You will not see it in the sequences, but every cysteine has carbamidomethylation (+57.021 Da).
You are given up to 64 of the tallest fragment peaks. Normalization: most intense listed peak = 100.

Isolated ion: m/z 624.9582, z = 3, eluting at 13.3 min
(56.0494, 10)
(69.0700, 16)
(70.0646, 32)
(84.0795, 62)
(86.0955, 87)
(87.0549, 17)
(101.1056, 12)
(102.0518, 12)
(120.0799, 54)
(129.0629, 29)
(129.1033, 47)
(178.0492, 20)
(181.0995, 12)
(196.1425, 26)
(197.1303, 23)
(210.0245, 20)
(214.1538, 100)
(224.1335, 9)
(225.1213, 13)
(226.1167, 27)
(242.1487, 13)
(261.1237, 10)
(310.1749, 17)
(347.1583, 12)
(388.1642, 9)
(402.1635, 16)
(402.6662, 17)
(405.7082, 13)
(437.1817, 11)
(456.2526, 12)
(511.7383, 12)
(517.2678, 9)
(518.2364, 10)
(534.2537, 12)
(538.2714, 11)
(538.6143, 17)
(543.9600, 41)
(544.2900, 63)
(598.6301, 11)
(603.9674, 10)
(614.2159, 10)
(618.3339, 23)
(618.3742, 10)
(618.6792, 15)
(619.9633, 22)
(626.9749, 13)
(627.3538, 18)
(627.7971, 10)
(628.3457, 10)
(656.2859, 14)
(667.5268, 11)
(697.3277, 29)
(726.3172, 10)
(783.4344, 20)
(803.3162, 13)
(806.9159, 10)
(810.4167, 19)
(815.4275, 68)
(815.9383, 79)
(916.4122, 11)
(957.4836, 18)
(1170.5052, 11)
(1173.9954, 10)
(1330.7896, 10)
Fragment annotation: imm(P) (70.06); imm(K-NH3) (84.08); imm(L/I) (86.10); a1+ (101.11); imm(F) (120.08); y1-H2O+ (129.10); y2+ (310.17); b7++ (402.16); y6++ (405.71); b6+ (656.29); y5+ (697.33); b7+ (803.32); y6+ (810.42); b8+ (916.41); y7+ (957.48)
Interpretation: KPADDEM[+15.9949]LFIYSHYK (confidence 75%); or none of these (confidence 25%)
Neutral mass: 1871.853 Da

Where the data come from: Biological source: Sus scrofa domesticus. Oviductal flushing EVs isolated by serial ultracentrifugation; in-solution trypsin digestion with ProteaseMax, DTT/IAA; AdvanceBio Peptide Mapping C18 column, 0–40% acetonitrile gradient; Agilent 6550 Q-TOF, positive ESI, auto MS/MS. Experimental condition: strain: Large White x Landrace crossbred sows; time: day 6 after onset of estrus or insemination; method: Agilent 6550 Q-TOF, reversed-phase C18, positive ESI, auto MS/MS. Peptides were generated by digestion with trypsin. Spectra were acquired by CID fragmentation.